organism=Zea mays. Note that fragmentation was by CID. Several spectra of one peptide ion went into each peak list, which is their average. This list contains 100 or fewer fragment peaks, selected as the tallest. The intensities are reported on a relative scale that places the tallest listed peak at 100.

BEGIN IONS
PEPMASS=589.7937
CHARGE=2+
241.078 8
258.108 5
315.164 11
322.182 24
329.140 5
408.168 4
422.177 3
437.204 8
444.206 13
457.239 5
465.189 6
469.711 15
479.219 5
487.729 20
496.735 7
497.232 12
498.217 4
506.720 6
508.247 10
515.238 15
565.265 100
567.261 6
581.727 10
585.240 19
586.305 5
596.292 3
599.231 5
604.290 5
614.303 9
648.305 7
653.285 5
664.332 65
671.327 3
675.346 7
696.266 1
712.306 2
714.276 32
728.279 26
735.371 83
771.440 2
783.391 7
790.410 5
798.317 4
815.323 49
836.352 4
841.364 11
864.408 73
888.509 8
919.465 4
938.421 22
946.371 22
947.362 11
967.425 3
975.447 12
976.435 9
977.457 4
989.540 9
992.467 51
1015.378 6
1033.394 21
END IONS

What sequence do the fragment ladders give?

Charge 2+ and m/z 589.7937 put the neutral mass of the precursor at 1177.573 Da.

For the y series, read from the C-terminus and start from water plus a proton (19.018):
y2 322.182: +303.164 = a gap that could be F + R
y3 437.204: +115.022 = D
y4 508.247: +71.043 = A
y5 565.265: +57.018 = G
y6 664.332: +99.067 = V
y7 735.371: +71.039 = A
y8 864.408: +129.037 = E
y9 992.467: +128.059 = Q
The whole peptide (MH+) lies 186.11 above the last y ion, matching a gap that could be S + V

Reading the b ions from the N-terminus, with a proton (1.007) as the start:
b ion 315.164: +314.157 = a gap that could be K + W, or Q + W
b ion 444.206: +129.042 = E
b ion 515.238: +71.032 = A
b ion 614.303: +99.065 = V
b ion 671.327: +57.024 = G

What the steps support is <gap 186.11>QEAVGAD<gap 303.164>; they leave the rest open.

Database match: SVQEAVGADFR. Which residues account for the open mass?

186.11: SV, 186.100 by calculation
303.164: FR, 303.170 by calculation
Peptide mass: 1177.573 Da (calculated).

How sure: confident
Interpreted peaks: 258.108 -> internal-QE | 315.164 -> b(3) | 322.182 -> y(2) | 329.140 -> internal-QEA | 437.204 -> y(3) | 444.206 -> b(4) | 487.729 -> y(9)-H2O²⁺ | 496.735 -> y(9)²⁺ | 497.232 -> b(5)-H2O | 498.217 -> b(5)-NH3 | 508.247 -> y(4) | 515.238 -> b(5) | 565.265 -> y(5) | 586.305 -> a(6) | 596.292 -> b(6)-H2O | 614.303 -> b(6) | 664.332 -> y(6) | 671.327 -> b(7) | 735.371 -> y(7) | 864.408 -> y(8) | 975.447 -> y(9)-NH3 | 976.435 -> y(9)-NH3 isotope | 992.467 -> y(9)